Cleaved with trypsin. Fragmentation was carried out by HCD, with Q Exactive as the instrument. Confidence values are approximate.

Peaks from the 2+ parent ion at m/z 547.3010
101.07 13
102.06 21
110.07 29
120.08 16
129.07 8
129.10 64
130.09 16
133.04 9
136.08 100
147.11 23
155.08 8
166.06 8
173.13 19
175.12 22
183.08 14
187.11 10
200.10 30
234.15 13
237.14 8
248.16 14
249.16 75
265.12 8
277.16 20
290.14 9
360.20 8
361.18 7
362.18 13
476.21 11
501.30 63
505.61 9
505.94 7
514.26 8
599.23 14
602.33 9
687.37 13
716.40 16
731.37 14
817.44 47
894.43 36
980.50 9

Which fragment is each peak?
136.08 imm(Y), 249.16 a2, 129.10 y1-H2O, 501.30 y5, 817.44 y8, 147.11 y1, 277.16 b2, 130.09 y1-NH3, 716.40 y7, 234.15 y2, 101.07 imm(Q), 980.50 y9, 155.08 int. PG, 265.12 int. YT

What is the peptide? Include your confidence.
{"LYTSQPGISK": "very high, 99%"}

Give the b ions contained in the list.
b2.